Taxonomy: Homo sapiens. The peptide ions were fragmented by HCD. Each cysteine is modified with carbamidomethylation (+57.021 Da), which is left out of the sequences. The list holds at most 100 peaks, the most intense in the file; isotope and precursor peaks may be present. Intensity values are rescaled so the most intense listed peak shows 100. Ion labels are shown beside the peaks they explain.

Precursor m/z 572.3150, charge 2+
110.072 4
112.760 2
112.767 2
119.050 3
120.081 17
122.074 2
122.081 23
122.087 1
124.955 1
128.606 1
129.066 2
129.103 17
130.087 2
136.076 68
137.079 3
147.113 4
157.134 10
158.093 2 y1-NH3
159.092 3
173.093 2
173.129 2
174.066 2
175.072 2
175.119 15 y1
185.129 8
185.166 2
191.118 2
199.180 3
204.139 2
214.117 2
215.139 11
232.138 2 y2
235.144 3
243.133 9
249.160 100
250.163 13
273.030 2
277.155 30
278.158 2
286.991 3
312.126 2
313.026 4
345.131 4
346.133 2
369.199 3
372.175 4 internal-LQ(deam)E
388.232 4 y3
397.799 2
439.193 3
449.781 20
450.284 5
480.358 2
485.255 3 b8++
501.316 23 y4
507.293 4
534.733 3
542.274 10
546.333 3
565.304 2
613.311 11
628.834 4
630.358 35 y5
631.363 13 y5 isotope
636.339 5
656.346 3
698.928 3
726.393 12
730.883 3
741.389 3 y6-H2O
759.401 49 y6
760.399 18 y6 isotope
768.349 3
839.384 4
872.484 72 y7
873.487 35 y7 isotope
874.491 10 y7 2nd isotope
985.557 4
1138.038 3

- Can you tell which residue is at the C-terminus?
  Arginine, symbol R.

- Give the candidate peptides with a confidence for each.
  {"RDLQ(deam)ELRGR": "very strong, 98%"}

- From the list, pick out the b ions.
  b8.

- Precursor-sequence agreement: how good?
  Calculated m/z: 572.3151; error: -0.2 ppm.

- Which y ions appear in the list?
  y1, y2, y3, y4, y5, y6 and y7.